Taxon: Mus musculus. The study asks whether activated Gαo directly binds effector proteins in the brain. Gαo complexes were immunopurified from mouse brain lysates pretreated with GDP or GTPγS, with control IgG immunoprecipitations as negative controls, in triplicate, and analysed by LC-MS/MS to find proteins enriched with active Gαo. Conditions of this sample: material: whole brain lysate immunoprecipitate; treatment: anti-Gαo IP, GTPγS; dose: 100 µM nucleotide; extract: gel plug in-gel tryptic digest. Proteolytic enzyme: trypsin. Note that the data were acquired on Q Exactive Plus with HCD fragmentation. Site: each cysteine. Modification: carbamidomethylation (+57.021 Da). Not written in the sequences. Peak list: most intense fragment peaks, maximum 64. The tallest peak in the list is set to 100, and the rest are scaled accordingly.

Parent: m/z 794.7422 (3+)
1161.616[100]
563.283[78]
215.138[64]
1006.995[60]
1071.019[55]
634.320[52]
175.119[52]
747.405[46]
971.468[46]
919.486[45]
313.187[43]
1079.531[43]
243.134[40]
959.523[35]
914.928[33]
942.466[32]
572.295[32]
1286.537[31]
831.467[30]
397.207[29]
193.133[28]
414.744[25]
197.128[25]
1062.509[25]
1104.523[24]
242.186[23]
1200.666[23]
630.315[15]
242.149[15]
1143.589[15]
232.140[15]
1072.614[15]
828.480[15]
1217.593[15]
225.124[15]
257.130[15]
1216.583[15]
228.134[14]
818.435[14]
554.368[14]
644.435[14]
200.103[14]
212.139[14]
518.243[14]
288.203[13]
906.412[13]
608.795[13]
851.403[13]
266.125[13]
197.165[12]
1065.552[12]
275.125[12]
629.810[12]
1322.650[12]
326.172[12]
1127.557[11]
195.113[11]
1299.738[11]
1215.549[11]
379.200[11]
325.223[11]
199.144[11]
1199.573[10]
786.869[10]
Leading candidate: KIQALQQQADDAEDRAQGLQR, confident, 99%
Formula: C97H164N34O36
Calculated monoisotopic mass: 2381.2047 Da
Mass error: +0.0 ppm
Backbone bonds with an ion: 10 of 20
Species: Mus musculus
Order not fixed by the main ion series: Q8-D10, A12-D14, R15-Q20
Peak assignments: y18²⁺ at 1006.995, y19²⁺ at 1071.019, y1 at 175.119, y17²⁺ at 971.468, int. IQA at 313.187, y16²⁺ at 914.928, y10²⁺ at 572.295, y7²⁺ at 414.744, y19-NH3²⁺ at 1062.509, b2 at 242.186, y11²⁺ 13C at 630.315, y10 at 1143.589, y7 at 828.480, b5 at 554.368, b4-H2O²⁺ at 212.139, y16-NH3²⁺ at 906.412, y11²⁺ at 629.810, y20²⁺ at 1127.557, y14²⁺ at 786.869